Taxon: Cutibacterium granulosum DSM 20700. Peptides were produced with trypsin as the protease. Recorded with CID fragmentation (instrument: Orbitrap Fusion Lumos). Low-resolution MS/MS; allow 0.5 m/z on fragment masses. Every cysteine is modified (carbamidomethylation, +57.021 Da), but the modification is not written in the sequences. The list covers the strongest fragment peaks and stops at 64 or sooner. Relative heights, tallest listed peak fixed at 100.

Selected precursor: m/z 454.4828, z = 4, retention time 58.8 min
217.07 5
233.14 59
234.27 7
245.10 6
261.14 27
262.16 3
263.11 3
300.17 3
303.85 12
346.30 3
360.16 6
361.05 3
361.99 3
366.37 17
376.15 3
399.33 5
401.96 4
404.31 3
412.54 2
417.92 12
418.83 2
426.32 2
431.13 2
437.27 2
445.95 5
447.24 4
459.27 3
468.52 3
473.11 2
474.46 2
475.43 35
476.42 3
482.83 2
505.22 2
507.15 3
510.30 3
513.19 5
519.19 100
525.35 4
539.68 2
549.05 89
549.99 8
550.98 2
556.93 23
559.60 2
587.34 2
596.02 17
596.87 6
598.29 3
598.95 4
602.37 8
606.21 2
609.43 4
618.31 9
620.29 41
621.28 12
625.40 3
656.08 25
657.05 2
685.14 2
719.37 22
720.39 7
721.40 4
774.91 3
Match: FLDEDVFDIDKFRR
How sure: 99%
PTMs: none
Precursor error: +1.2 ppm
Bond coverage: 9 of 13
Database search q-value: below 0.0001
Protein's organism: Cutibacterium granulosum
Precursor neutral mass: 1813.902 Da
Order not shown by the fragments: I9-D10, K11-R14
Assigned peaks:
  233.14 a2
  261.14 b2
  303.85 y4^2
  366.37 y8^3
  376.15 b3
  417.92 y6^2
  475.43 y7^2
  505.22 b4
  519.19 y12^3
  549.05 y8^2
  556.93 y13^3
  602.37 b5-H2O
  620.29 b5
  621.28 b5 13C
  656.08 y10^2
  719.37 b6